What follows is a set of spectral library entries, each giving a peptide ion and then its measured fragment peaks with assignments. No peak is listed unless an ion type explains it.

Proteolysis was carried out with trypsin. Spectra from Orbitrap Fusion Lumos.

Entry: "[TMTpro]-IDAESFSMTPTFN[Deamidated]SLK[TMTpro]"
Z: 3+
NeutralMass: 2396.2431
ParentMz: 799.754
peak_list:
  120.081: 100  # immonium F
  418.299: 12  # b(1)
  451.321: 42  # y(1)
  533.325: 14  # b(2)
  556.319: 14  # y(7)^2+
  564.405: 27  # y(2)
  651.438: 34  # y(3)
  733.406: 38  # b(4)
  766.464: 46  # y(4)
  820.436: 36  # b(5)
  913.536: 13  # y(5)
  949.485: 27  # b(6)-H2O
  967.505: 13  # b(6)
  1036.526: 31  # b(7)-H2O
  1054.541: 27  # b(7)
  1111.630: 31  # y(7)
  1286.622: 10  # b(9)
Confidence: 99%

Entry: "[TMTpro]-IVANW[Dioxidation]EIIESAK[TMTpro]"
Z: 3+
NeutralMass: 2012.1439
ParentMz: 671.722
peak_list:
  243.134: 12  # EI internal
  305.214: 23  # whole tag
  348.118: 15  # W[Dioxidation]E internal
  418.297: 49  # b(1)
  451.320: 100  # y(1)
  517.366: 74  # b(2)
  522.356: 46  # y(2)
  533.197: 9  # ANW[Dioxidation]E internal
  588.404: 54  # b(3)
  609.388: 80  # y(3)
  674.449: 7  # a(4)
  702.446: 55  # b(4)
  738.434: 43  # y(4)
  851.513: 25  # y(5)
  920.518: 17  # b(5)
  1049.556: 75  # b(6)
  1162.644: 16  # b(7)
  1163.650: 19  # b(7) M+1
Confidence: 90%

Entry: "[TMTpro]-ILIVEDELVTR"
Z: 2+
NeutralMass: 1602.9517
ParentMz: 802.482
peak_list:
  175.119: 29  # y(1)
  305.215: 64  # whole tag
  390.304: 43  # a(1)
  418.299: 100  # b(1)
  488.320: 38  # y(4)
  531.383: 46  # b(2)
  617.360: 93  # y(5)
  644.465: 50  # b(3)
  732.388: 23  # y(6)
  743.534: 20  # b(4)
  872.581: 21  # b(5)
  960.496: 32  # y(8)
  987.605: 20  # b(6)
  1073.586: 45  # y(9)
  1116.645: 34  # b(7)
  1186.661: 79  # y(10)
Confidence: 99%

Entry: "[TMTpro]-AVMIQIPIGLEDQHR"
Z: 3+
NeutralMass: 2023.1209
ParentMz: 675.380
peak_list:
  183.149: 16  # IP-CO internal
  211.145: 4  # IP internal
  214.155: 3  # IQ-CO internal
  242.150: 6  # IQ internal
  268.165: 5  # PIG internal
  305.215: 7  # whole tag
  376.252: 11  # b(1)
  422.223: 3  # y(3)-H2O
  427.708: 6  # y(7)^2+
  440.235: 17  # y(3)
  475.320: 35  # b(2)
  532.777: 8  # y(9)^2+
  555.263: 7  # y(4)
  606.360: 100  # b(3)
  684.301: 10  # y(5)
  691.446: 4  # a(4)
  719.444: 46  # b(4)
  797.392: 5  # y(6)
  819.510: 6  # a(5)
  847.503: 44  # b(5)
  854.410: 36  # y(7)
  960.587: 7  # b(6)
  967.488: 13  # y(8)
  1047.529: 6  # y(9)-NH3
  1064.546: 73  # y(9)
  1177.634: 5  # y(10)
Confidence: 99%

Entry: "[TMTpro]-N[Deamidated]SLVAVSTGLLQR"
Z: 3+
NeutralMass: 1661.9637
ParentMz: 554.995
peak_list:
  112.087: 3  # immonium R-NH3
  143.117: 6  # VA-CO internal
  171.113: 4  # VA internal
  175.119: 9  # y(1)
  242.149: 2  # LQ internal
  272.160: 2  # TGL internal
  286.150: 7  # y(2)-NH3
  303.177: 6  # y(2)
  305.214: 2  # whole tag
  359.192: 2  # AVST internal
  399.234: 4  # y(3)-NH3
  416.260: 9  # y(3)
  420.241: 20  # b(1)
  489.262: 5  # b(2)-H2O
  507.272: 24  # b(2)
  529.344: 8  # y(4)
  586.366: 35  # y(5)
  592.362: 12  # a(3)
  602.346: 5  # b(3)-H2O
  620.357: 100  # b(3)
  687.413: 28  # y(6)
  691.430: 9  # a(4)
  719.425: 55  # b(4)
  774.444: 72  # y(7)
  790.462: 51  # b(5)
  855.507: 2  # y(8)-H2O
  873.513: 20  # y(8)
  889.532: 4  # b(6)
  926.538: 2  # y(9)-H2O
  944.551: 19  # y(9)
  958.547: 2  # b(7)-H2O
Confidence: 99%

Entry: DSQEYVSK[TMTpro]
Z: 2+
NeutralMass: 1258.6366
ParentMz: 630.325
peak_list:
  136.076: 4  # immonium Y
  185.055: 4  # b(2)-H2O
  203.066: 5  # b(2)
  216.098: 5  # SQ internal
  258.108: 12  # QE internal
  265.119: 3  # EY-CO internal
  293.113: 4  # EY internal
  305.215: 4  # whole tag
  313.114: 17  # b(3)-H2O
  331.125: 10  # b(3)
  345.141: 4  # SQE internal
  421.172: 4  # QEY internal
  432.175: 2  # a(4)
  442.156: 7  # b(4)-H2O
  443.140: 6  # b(4)-NH3
  451.320: 25  # y(1)
  460.167: 23  # b(4)
  520.290: 2  # y(6)-H2O^2+
  538.352: 100  # y(2)
  595.234: 2  # a(5)
  605.218: 2  # b(5)-H2O
  606.203: 1  # b(5)-NH3
  619.412: 2  # y(3)-H2O
  623.229: 2  # b(5)
  637.420: 48  # y(3)
  800.484: 28  # y(4)
  911.514: 2  # y(5)-H2O
  929.522: 7  # y(5)
Confidence: 99%